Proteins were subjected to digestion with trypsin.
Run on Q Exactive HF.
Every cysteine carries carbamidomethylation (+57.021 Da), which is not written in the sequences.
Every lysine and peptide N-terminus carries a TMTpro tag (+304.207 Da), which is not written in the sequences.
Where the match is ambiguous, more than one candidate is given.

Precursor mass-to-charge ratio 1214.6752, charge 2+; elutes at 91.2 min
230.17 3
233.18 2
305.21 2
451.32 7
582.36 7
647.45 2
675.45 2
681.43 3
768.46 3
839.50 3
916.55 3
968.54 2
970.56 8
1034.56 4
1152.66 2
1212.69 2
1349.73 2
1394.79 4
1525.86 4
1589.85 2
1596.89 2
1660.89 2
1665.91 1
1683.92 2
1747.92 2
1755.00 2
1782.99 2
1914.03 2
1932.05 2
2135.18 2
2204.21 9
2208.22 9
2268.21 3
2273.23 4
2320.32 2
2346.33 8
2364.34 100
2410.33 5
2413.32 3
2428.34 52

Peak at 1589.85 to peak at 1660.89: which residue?
The gap amounts to 71.04; the matching residue is alanine (A) at residue mass 71.04.

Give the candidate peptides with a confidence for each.
  TIRPM(+15.99)DIEAIEASVMK (confidence 99%)

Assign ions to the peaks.
305.21 is cleaved tag, 451.32 is y1+, 582.36 is y2+, 647.45 is a3+, 675.45 is b3+, 681.43 is y3+, 768.46 is y4+, 839.50 is y5+, 968.54 is y6+, 970.56 is b6-CH4SO+, 1034.56 is b6+, 1152.66 is y8+, 1212.69 is b8-CH4SO+, 1394.79 is y10+, 1525.86 is b11-CH4SO+, 1589.85 is b11+, 1596.89 is b12-CH4SO+, 1660.89 is b12+, 1683.92 is b13-CH4SO+, 1747.92 is b13+, 1782.99 is b14-CH4SO+, 1914.03 is b15-CH4SO+, 2428.34 is parent+

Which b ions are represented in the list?
b3, b6, b11, b12 and b13.